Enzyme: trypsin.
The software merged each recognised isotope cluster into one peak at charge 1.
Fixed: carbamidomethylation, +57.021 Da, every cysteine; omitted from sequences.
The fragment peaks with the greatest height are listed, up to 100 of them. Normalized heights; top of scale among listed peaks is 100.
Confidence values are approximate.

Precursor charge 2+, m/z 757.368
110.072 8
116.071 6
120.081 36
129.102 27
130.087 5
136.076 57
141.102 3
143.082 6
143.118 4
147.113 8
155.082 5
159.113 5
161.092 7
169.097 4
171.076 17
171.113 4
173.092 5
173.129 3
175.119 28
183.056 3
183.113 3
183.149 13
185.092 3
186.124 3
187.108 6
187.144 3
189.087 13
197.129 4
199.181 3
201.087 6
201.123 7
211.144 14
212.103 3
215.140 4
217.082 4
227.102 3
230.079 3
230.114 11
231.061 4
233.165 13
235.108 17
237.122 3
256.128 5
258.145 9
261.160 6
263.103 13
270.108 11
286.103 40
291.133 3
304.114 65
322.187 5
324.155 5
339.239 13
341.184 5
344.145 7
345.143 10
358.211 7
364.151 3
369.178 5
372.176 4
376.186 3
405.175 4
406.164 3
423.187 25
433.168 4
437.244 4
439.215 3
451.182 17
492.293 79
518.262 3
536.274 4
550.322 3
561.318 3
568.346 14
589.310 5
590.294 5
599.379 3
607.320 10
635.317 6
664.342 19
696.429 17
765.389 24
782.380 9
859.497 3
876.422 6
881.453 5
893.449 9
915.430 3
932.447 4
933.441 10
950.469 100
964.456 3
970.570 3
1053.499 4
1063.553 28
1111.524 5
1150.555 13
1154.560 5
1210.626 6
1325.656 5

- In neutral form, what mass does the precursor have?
  From (m/z − 1.00728) × 2 we get 1512.721 Da.

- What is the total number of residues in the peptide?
  Length: 14 residues.

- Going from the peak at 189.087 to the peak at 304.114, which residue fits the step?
  The gap amounts to 115.027; the matching residue is aspartate (D) at residue mass 115.027.

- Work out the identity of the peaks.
  175.12,y1
322.19,y2
492.29,y4
607.32,y5
664.34,y6
765.39,y7
893.45,y8
950.47,y9
1063.55,y10
1210.63,y11
1325.66,y12
189.09,b2
304.11,b3
451.18,b4
590.29,y5-NH3
876.42,y8-NH3
933.44,y9-NH3
171.08,b2-H2O
286.10,b3-H2O
433.17,b4-H2O
161.09,a2
423.19,a4
143.12,int. IG-CO
171.11,int. IG
212.10,int. QT-H2O
217.08,int. TD
230.08,int. GN[+0.9840]G
230.11,int. QT
233.17,int. FI-CO
235.11,int. DF-CO
261.16,int. FI
263.10,int. DF
364.15,int. TDF
376.19,int. DFI
120.08,imm. F

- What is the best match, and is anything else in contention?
  STDFIGQTGN[+0.9840]GLFR, confident

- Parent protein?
  Unconventional myosin-IXa isoform X1 (LOC118274396, A0A9R0DC63, Spodoptera frugiperda), residues 1400 to 1413; it is shared, with other genes numbering 2.

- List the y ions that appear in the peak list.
  y1, y2, y4, y5, y6, y7, y8, y9, y10, y11 and y12.

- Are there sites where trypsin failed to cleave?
  Missed cleavages: none.

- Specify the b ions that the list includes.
  b2, b3 and b4.